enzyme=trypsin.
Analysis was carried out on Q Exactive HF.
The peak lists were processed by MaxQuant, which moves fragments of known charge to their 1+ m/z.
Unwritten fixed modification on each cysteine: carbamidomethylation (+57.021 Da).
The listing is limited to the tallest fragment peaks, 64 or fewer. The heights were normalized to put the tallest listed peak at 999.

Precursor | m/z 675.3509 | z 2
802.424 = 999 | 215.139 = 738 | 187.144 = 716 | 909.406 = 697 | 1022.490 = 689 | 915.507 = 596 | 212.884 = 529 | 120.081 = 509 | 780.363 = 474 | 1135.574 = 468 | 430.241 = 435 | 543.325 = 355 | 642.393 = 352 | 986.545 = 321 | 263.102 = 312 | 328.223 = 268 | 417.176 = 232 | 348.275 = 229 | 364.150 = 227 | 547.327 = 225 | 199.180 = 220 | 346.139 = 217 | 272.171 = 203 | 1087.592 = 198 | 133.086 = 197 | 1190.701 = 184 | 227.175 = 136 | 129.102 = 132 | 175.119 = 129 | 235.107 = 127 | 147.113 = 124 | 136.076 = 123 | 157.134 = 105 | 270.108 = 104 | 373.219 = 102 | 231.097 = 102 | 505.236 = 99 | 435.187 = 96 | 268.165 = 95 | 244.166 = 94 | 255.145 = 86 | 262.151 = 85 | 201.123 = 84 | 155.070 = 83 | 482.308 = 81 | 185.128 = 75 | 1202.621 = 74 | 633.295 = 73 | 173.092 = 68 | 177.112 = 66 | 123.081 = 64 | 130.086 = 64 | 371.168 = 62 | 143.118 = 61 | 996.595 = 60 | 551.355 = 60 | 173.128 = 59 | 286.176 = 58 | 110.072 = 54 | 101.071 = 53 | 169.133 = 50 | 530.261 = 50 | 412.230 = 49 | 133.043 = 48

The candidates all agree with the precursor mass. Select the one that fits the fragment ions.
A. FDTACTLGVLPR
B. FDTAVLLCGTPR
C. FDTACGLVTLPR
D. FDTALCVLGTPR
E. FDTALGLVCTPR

Pick D, FDTALCVLGTPR. Looking at matched b and y ions, we get 9 for A, 11 for B, 9 for C, 14 for D and 11 for E.

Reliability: 99%
Assigned peaks: 802.424 = y7 | 915.507 = y8 | 120.081 = immonium F | 430.241 = y4 | 543.325 = y5 | 642.393 = y6 | 986.545 = y9 | 263.102 = b2 | 417.176 = b4-18 | 364.150 = b3 | 346.139 = b3-18 | 272.171 = y2 | 1087.592 = y10 | 175.119 = y1 | 235.107 = a2 | 157.134 = int(AL-28) | 373.219 = y3 | 435.187 = b4 | 268.165 = int(TAL-18) | 255.145 = y2-17 | 185.128 = int(AL) | 1202.621 = y11 | 173.092 = int(TA) | 286.176 = int(TAL) | 530.261 = b5-18 | 412.230 = y4-18 | 133.043 = immonium C(cam)